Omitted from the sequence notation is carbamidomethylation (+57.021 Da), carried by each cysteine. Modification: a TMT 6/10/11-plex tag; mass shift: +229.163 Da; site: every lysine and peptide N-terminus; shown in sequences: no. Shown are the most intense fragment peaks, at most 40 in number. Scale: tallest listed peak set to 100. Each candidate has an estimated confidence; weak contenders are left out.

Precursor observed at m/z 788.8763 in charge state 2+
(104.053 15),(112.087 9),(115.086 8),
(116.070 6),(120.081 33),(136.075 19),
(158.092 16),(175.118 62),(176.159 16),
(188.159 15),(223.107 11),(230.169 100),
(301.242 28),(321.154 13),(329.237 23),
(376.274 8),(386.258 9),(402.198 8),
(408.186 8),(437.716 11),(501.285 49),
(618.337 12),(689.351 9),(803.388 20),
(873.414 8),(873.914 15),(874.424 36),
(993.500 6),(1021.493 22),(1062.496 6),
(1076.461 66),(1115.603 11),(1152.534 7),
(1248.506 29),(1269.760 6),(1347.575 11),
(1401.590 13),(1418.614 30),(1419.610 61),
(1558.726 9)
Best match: VGDGMNAFMSYR, 99%
PTMs: only the fixed ones | Formula: C65[13C]4H106N17[15N]O20S2 | Calculated mass: 1575.7377 Da | Precursor error: +0.2 ppm | Explained intensity: 69% | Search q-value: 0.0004 | Source protein: Sorting nexin-2 (NEMVEDRAFT_v1g134716, A7SW17) | Residues: 24-35 | Organism: Nematostella vectensis
Identified fragments:
104.053,M immonium
112.087,R-NH3 immonium
120.081,F immonium
136.075,Y immonium
158.092,y1-NH3
175.118,y1
230.169,cleaved tag
301.242,a1
321.154,y2-NH3
329.237,b1
386.258,b2
408.186,y3-NH3
501.285,b3
689.351,b5
803.388,b6
874.424,b7
993.500,a8
1021.493,b8
1076.461,y9
1152.534,b9
1248.506,y11

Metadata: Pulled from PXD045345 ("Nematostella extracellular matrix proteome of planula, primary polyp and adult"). Biological source: Nematostella vectensis. Conditions of this sample: material: decellularized mesoglea (extracellular matrix). For digestion, trypsin was used. Data acquired on Q Exactive.